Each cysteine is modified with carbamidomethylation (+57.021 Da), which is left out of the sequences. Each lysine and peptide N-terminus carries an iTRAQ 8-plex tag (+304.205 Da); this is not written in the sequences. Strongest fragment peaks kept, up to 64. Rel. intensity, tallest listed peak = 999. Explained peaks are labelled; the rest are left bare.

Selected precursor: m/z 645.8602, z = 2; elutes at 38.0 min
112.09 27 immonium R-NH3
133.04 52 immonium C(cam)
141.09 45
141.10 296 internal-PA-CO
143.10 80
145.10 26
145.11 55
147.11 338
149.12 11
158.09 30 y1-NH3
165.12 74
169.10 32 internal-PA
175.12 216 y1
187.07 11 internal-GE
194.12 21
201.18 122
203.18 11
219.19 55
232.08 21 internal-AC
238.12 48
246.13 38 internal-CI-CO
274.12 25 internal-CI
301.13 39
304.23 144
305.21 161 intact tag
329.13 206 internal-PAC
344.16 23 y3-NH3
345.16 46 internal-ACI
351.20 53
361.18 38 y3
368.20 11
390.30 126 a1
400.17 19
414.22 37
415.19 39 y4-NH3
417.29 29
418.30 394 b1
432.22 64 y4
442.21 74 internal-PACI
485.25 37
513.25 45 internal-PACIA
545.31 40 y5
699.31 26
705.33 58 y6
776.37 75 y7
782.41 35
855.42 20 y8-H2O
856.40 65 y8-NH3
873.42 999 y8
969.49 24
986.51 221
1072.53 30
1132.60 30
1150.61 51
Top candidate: IPACIAGER, 99%
Calculated mass: 1289.7069 Da; Error: -0.8 ppm; Explained intensity: 66%; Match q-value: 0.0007; Observed mass: 1289.706 Da; Order taken from the database: G7-E8

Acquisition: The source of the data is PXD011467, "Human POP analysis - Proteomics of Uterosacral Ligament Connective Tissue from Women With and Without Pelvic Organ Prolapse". Species of origin: Homo sapiens. Sample details: material: uterosacral ligament connective tissue. Proteins were proteolysed with trypsin. MS instrument: Q Exactive.